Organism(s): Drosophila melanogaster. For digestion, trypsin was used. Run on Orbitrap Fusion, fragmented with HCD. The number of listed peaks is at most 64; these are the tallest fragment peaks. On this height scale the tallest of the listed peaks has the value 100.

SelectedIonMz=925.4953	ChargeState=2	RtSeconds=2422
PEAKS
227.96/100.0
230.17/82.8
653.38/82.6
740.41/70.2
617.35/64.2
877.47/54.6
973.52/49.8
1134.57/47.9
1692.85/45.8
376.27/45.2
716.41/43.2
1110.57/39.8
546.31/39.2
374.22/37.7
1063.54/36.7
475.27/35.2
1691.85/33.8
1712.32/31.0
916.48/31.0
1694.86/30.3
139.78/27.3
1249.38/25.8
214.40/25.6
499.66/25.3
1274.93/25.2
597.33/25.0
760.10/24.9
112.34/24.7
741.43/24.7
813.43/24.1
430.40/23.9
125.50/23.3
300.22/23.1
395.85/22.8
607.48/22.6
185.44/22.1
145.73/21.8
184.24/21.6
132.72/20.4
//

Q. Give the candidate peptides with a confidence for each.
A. (+229.16)-SGTAAVAGEHSGGYK(+229.16) [confident]

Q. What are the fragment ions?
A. 230.17 is whole tag | 374.22 is b2 | 376.27 is y1 | 475.27 is b3 | 546.31 is b4 | 617.35 is b5 | 653.38 is y4 | 716.41 is b6 | 740.41 is y5 | 877.47 is y6 | 916.48 is precursor-18(2+) | 973.52 is b9 | 1063.54 is y8 | 1110.57 is b10 | 1134.57 is y9

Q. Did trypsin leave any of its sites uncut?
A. Missed cleavages: none.

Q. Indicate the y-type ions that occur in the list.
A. y1, y4, y5, y6, y8 and y9.

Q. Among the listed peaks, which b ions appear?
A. b2, b3, b4, b5, b6, b9 and b10.

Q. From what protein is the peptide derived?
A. Levy, isoform A (levy, Q9W1N3), residues 22 to 36.